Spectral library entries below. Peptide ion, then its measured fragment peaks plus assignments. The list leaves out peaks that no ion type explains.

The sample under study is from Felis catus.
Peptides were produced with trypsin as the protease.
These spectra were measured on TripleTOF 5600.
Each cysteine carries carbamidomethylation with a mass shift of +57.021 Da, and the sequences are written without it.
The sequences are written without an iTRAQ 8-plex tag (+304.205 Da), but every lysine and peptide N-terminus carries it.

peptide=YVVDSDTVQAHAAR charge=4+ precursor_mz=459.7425
110.0721 20 H immonium
136.0744 43 Y immonium
175.1178 25 y1
305.2108 40 cleaved tag
440.2836 54 a1
454.2503 40 y4
468.2762 100 b1
525.2807 52 y5
653.3603 66 y6
752.4249 47 y7
853.4796 18 y8
968.4911 11 y9
1055.5170 12 y10
Reliability: very strong

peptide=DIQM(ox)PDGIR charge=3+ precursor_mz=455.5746
158.0906 6 y1-NH3
171.1142 3 int(GI)
175.1185 17 y1
213.0843 4 int(PD)
270.1059 6 int(PDG)
328.1990 5 y3-NH3
345.2244 37 y3
420.2375 100 b1
434.2442 3 parent-CH4SO^3
443.2212 4 y4-NH3
460.2498 7 y4
505.3223 5 a2
533.3267 10 b2
557.3085 33 y5
661.3736 6 b3
704.3287 3 y6
Reliability: very strong

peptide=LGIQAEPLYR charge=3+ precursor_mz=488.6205
136.0746 41 Y immonium
158.0917 25 y1-NH3
175.1199 100 y1
305.2095 52 cleaved tag
321.1547 23 y2-NH3
338.1857 16 y2
418.2900 28 b1
447.3266 17 a2
475.3183 92 b2
530.3065 12 y4-H2O
548.3082 37 y4
588.3870 17 b3
748.3859 14 y6
Reliability: very strong